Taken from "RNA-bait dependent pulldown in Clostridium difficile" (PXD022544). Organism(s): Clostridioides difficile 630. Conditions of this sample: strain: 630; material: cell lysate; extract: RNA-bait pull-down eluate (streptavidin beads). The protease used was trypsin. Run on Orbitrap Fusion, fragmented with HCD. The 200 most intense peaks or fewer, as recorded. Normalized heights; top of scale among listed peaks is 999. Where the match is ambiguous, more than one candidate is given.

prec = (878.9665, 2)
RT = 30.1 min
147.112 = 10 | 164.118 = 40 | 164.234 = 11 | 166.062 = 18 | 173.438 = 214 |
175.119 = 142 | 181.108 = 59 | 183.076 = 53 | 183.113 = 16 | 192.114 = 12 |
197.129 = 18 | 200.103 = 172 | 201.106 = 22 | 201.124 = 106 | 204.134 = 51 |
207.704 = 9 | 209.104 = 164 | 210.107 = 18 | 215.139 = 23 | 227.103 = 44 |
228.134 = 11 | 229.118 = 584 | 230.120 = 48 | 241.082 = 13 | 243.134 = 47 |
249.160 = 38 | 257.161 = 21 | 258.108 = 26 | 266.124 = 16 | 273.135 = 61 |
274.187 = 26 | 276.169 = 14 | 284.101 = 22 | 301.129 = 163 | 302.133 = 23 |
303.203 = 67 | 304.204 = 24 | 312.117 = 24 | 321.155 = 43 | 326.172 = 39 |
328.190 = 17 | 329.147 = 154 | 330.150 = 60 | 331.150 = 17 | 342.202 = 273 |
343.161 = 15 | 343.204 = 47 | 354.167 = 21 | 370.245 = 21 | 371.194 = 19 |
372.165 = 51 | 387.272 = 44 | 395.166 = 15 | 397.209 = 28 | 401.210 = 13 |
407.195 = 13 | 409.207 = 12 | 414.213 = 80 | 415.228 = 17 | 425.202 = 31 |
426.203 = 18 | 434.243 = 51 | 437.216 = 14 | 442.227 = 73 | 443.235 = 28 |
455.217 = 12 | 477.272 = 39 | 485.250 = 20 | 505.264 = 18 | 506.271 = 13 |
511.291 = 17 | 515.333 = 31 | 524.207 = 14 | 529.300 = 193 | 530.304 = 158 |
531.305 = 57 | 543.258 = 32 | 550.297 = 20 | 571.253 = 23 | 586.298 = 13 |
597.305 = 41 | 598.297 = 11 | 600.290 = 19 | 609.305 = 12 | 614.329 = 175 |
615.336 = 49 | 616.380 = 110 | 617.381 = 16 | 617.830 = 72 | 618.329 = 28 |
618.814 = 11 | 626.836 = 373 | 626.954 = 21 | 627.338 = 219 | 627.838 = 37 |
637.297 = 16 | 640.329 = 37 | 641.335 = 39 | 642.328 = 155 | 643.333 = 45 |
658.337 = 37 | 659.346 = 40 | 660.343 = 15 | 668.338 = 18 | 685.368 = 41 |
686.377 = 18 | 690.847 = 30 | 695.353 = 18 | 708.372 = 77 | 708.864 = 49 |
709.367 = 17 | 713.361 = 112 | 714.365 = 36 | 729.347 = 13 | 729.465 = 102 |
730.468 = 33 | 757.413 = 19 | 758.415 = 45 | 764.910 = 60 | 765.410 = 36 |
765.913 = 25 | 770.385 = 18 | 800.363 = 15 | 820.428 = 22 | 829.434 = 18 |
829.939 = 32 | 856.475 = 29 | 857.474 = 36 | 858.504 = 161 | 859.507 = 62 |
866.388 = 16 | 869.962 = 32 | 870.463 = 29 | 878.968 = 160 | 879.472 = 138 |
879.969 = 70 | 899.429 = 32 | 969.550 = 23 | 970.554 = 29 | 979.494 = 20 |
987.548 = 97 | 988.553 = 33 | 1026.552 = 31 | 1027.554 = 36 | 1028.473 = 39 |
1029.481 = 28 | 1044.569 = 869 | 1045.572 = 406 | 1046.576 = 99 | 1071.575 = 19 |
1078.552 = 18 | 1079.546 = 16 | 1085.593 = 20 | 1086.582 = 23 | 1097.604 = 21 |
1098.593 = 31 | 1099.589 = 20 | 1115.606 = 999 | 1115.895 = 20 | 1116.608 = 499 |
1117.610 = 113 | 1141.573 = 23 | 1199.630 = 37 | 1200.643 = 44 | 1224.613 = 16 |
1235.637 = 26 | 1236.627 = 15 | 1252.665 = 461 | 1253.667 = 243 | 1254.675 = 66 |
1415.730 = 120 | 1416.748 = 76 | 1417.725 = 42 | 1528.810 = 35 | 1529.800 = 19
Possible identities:
* VELYHAGEEITQLVR [confident]
Error: +1.6 ppm; Cleavages seen: 14 of 14; Observed mass: 1755.918 Da; Specificity: one end was not made by the enzyme
Fragment ions: {"175.119": "y1 +R", "274.187": "y2 +V", "387.272": "y3 +L", "515.333": "y4 +Q", "616.380": "y5 +T", "729.465": "y6 +I", "858.504": "y7 +E", "987.548": "y8 +E", "1044.569": "y9 +G", "1115.606": "y10 +A", "1252.665": "y11 +H", "626.836": "y11(2+)", "1415.730": "y12 +Y", "708.372": "y12(2+)", "1528.810": "y13 +L", "764.910": "y13(2+)", "829.434": "y14(2+) +E", "229.118": "b2 +VE", "342.202": "b3 +L", "505.264": "b4 +Y", "642.328": "b5 +H", "713.361": "b6 +A", "770.385": "b7 +G", "899.429": "b8 +E", "1028.473": "b9 +E", "257.161": "y2-NH3", "370.245": "y3-NH3", "1026.552": "y9-H2O", "1027.554": "y9-NH3", "1097.604": "y10-H2O", "1098.593": "y10-NH3", "1235.637": "y11-NH3", "617.830": "y11-H2O(2+)", "820.428": "y14-H2O(2+)", "695.353": "b6-H2O", "201.124": "a2", "477.272": "a4", "614.329": "a5", "685.368": "a6", "869.962": "parent-H2O(2+)", "878.968": "parent(2+)", "181.108": "internal-HA-CO", "197.129": "internal-IT-H2O", "209.104": "internal-HA", "215.139": "internal-IT", "243.134": "internal-EL", "258.108": "internal-AGE", "266.124": "internal-HAG", "273.135": "internal-YH-CO", "301.129": "internal-YH", "372.165": "internal-YHA", "395.166": "internal-HAGE", "414.213": "internal-LYH", "485.250": "internal-LYHA", "543.258": "internal-ELYH", "210.107": "internal-HA M+1", "230.120": "b2 M+1", "302.133": "internal-YH M+1", "343.204": "b3 M+1", "615.336": "a5 M+1", "617.381": "y5 M+1", "618.329": "y11-H2O(2+) M+1", "627.338": "y11(2+) M+1", "627.838": "y11(2+) M+2", "643.333": "b5 M+1", "686.377": "a6 M+1", "714.365": "b6 M+1", "730.468": "y6 M+1", "765.410": "y13(2+) M+1", "765.913": "y13(2+) M+2", "829.939": "y14(2+) M+1", "859.507": "y7 M+1", "870.463": "parent-H2O(2+) M+1", "879.472": "parent(2+) M+1", "879.969": "parent(2+) M+2", "988.553": "y8 M+1", "1029.481": "b9 M+1", "1045.572": "y9 M+1", "1046.576": "y9 M+2", "1099.589": "y10-NH3 M+1", "1116.608": "y10 M+1", "1117.610": "y10 M+2", "1253.667": "y11 M+1", "1254.675": "y11 M+2"}